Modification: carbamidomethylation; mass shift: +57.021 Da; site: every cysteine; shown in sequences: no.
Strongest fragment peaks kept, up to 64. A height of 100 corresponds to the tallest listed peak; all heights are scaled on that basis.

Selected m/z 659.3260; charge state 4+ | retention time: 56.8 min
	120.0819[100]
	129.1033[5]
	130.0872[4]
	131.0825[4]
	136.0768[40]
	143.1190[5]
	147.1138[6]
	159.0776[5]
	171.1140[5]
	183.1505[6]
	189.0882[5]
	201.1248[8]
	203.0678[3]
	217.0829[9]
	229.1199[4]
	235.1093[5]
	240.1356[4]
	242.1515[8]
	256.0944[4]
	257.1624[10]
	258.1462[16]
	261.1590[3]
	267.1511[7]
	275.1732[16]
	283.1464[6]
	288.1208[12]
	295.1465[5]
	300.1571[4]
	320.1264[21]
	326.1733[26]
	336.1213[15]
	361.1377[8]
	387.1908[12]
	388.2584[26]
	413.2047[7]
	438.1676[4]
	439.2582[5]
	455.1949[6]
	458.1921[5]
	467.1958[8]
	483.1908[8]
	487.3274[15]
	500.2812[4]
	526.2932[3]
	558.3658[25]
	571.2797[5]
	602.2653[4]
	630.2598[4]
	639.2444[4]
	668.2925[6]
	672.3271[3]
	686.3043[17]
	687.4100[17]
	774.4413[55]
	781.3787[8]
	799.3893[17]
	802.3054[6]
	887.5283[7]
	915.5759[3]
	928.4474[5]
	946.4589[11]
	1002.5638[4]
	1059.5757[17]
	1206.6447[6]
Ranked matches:
- ASDSPIDLFYGDFFGDISEAVIQK (prob. 0.99)
Modified residues: none
Elemental formula: C121H176N26O40
Calculated monoisotopic mass: 2633.2537 Da
Protein: Guanine deaminase (GDA, Q9Y2T3)
Location: 404-427
Protein's organism: Homo sapiens
Stretches of unproven order: A1-S2, D3-S4, Y10-F13, G15-D16
Explained peaks:
y1: 147.11
y2: 275.17
y3: 388.26
y4: 487.33
y5: 558.37
y6: 687.41
y7: 774.44
y8: 887.53
y10: 1059.58
y11: 1206.64
b2: 159.08
b4: 361.14
b5: 458.19
b6: 571.28
b7: 686.30
b8: 799.39
b9: 946.46
y1-H2O: 129.10
y1-NH3: 130.09
y2-H2O: 257.16
y2-NH3: 258.15
b3-H2O: 256.09
b7-H2O: 668.29
b8-H2O: 781.38
b9-H2O: 928.45
a2: 131.08
internal-AV-CO: 143.12
internal-AV: 171.11
internal-SE-CO: 189.09
internal-IS: 201.12
internal-SD: 203.07
internal-SE: 217.08
internal-ID: 229.12
internal-IQ: 242.15
internal-FF-CO: 267.15
internal-SEA: 288.12
internal-FF: 295.15
internal-EAV: 300.16
internal-GDF: 320.13
internal-PID: 326.17
internal-YGD: 336.12
internal-SEAV: 387.19
internal-DSPI: 413.20
internal-PIDL: 439.26
internal-GDFF: 467.20
internal-FYGD: 483.19
imm(F): 120.08
imm(Y): 136.08

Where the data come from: The sample derives from Homo sapiens. Cleavage enzyme: trypsin. Fragmentation was carried out by HCD.